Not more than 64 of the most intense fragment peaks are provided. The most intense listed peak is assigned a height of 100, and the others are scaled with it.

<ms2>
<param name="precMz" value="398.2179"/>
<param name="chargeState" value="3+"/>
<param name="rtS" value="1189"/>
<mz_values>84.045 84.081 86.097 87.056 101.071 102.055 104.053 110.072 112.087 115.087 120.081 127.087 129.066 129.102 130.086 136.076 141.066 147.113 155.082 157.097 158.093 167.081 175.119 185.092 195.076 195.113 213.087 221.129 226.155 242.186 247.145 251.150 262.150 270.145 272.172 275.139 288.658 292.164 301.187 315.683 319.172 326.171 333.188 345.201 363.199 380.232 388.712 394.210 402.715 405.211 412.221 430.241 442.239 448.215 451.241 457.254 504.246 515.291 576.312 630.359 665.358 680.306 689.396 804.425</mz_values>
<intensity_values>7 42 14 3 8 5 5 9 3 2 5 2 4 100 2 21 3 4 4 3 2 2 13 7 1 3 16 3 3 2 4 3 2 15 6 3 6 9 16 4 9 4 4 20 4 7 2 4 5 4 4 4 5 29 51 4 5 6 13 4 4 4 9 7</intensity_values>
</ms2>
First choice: YKPDLKEGSR - very high
Modifications: none; Calculated mass: 1191.6248 Da; Mass error: +5.9 ppm; Explained intensity: 56%; Species: Homo sapiens; Order not fixed by the main ion series: none
Ion assignments:
- imm. E-H2O, 84.05
- imm. K-NH3, 84.08
- imm. L/I, 86.10
- imm. E, 102.06
- imm. R-NH3, 112.09
- imm. Y, 136.08
- y1-NH3, 158.09
- y1, 175.12
- int(PD-CO), 185.09
- b3^2, 195.11
- int(PD), 213.09
- int(KP), 226.16
- int(LK), 242.19
- y2, 262.15
- b2-NH3, 275.14
- y5^2, 288.66
- b2, 292.16
- y3, 319.17
- int(PDL), 326.17
- y6^2, 345.20
- y7^2, 402.72
- y8-H2O^2, 442.24
- y4, 448.22
- y8^2, 451.24
- b4, 504.25
- y9^2, 515.29
- y5, 576.31
- y6, 689.40
- y7, 804.43

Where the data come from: The sample was sourced from Homo sapiens. Experimental condition: strain: HEK293T; material: cells. Proteins were subjected to digestion with trypsin. Fragmented by HCD.